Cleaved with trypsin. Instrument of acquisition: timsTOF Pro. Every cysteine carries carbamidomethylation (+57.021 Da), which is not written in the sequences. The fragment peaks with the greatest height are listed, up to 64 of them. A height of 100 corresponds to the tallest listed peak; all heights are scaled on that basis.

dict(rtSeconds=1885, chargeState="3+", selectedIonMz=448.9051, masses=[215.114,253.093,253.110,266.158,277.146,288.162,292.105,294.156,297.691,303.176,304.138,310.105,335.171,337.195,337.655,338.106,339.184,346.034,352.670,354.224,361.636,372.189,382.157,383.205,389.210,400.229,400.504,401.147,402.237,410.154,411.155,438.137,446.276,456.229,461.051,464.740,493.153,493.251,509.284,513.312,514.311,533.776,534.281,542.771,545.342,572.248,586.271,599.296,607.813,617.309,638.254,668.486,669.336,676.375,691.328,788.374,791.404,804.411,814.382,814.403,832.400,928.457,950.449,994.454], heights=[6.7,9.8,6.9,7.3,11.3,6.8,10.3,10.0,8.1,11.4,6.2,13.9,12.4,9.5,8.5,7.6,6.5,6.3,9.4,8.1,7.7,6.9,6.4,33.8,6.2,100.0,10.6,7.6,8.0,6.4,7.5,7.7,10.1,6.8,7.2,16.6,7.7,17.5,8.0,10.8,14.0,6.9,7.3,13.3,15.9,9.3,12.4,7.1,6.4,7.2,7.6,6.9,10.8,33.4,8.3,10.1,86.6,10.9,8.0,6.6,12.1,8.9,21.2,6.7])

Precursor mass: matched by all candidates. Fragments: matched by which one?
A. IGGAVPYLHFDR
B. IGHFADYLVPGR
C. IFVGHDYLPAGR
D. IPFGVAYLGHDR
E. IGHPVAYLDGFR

Candidate C. Matched b and y ions: 0 for A, 0 for B, 12 for C, 1 for D and 0 for E.

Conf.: secure, 99%
Fragment assignments:
  303.176 y3
  400.229 y4
  513.312 y5
  676.375 y6
  791.404 y7
  928.457 y8
  464.740 y8^2
  493.251 y9^2
  542.771 y10^2
  669.336 b6
  335.171 b6^2
  832.400 b7
  215.114 y2-NH3
  383.205 y4-NH3
  456.229 y8-NH3^2
  533.776 y10-H2O^2
  814.382 b7-H2O
  253.093 int HD
  294.156 int VGH
  534.281 y10-H2O^2+i